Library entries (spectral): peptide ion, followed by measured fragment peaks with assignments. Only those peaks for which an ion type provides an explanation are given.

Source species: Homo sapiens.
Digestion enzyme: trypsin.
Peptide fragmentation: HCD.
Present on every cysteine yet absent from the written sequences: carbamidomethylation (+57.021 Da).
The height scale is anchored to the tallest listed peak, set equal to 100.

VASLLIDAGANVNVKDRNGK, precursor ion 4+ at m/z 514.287
129.102/17% (y1-H2O)
143.117/31% (a2)
159.076/24% (internal AS)
171.112/25% (b2)
173.128/40% (internal SL-CO)
199.180/24% (internal LL-CO)
201.123/34% (internal SL)
227.174/15% (internal LL)
229.117/24% (internal ID)
240.133/26% (b3-H2O)
258.144/16% (b3)
296.196/16% (internal SLL-H2O)
314.208/21% (internal SLL)
353.217/30% (b4-H2O)
371.227/14% (b4)
385.243/35% (internal ASLL)
456.317/19% (a5)
466.304/26% (b5-H2O)
474.276/36% (y4)
484.311/35% (b5)
563.801/16% (y10-NH3^2+)
572.308/37% (y10^2+)
589.303/31% (y5)
607.828/33% (y11^2+)
627.829/17% (y12-NH3^2+)
636.341/100% (y12^2+)
663.351/14% (y13-NH3^2+)
671.860/58% (y13^2+)
717.397/32% (y6)
720.367/17% (y14-H2O^2+)
720.864/21% (y14-NH3^2+)
729.373/80% (y14^2+)
785.915/22% (y15^2+)
816.464/19% (y7)
913.484/16% (y8-NH3)
930.507/41% (y8)
Match probability: 99%